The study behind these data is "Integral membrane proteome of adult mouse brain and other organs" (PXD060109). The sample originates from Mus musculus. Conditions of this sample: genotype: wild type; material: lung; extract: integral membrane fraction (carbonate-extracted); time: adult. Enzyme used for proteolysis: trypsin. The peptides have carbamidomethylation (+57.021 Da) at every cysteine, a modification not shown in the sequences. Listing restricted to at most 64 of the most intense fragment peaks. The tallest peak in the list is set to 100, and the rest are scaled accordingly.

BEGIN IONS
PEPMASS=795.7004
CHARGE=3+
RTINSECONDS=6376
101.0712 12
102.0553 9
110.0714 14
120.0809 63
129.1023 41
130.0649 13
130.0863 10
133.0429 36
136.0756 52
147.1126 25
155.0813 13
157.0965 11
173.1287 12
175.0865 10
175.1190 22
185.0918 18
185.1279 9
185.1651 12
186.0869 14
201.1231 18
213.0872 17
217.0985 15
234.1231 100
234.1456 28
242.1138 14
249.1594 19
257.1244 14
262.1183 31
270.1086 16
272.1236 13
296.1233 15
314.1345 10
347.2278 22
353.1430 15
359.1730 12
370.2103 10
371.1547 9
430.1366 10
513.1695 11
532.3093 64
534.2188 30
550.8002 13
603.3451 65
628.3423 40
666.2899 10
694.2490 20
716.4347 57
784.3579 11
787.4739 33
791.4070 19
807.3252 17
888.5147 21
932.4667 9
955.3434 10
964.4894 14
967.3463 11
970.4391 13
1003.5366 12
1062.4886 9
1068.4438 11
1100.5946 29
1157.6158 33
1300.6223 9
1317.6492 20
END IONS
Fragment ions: 101.0712 Q immonium; 102.0553 E immonium; 120.0809 F immonium; 129.1023 y1-H2O; 130.0863 y1-NH3; 133.0429 C(cam) immonium; 136.0756 Y immonium; 147.1126 y1; 155.0813 PG internal; 173.1287 IS-CO internal; 185.0918 PD-CO internal; 185.1279 AL internal; 186.0869 GQ internal; 201.1231 IS internal; 213.0872 PD internal; 234.1231 a2; 234.1456 y2; 242.1138 PGS internal; 257.1244 AGQ internal; 262.1183 b2; 270.1086 GPD internal; 296.1233 PDT-H2O internal; 314.1345 PDT internal; 347.2278 y3; 359.1730 b3; 370.2103 LAGQ internal; 371.1547 GPDT internal; 430.1366 CGPD internal; 532.3093 y5; 534.2188 PGSYE internal; 550.8002 y11^2; 603.3451 y6; 666.2899 b6; 694.2490 PGSYEC internal; 716.4347 y7; 787.4739 y8; 888.5147 y9; 1003.5366 y10; 1062.4886 y20^2; 1068.4438 b9; 1100.5946 y11; 1157.6158 y12; 1300.6223 y13-NH3; 1317.6492 y13
Peptide matches: {"NFPGSYECICGPDTALAGQISK": 0.99}
Modifications: only the fixed ones | Monoisotopic mass: 2384.0777 Da | Precursor mass error: +0.7 ppm | Explained intensity: 78% | Measured neutral mass: 2384.079 Da | Order taken from the database: N1-F2, G4-Y6, E7-I9, G18-Q19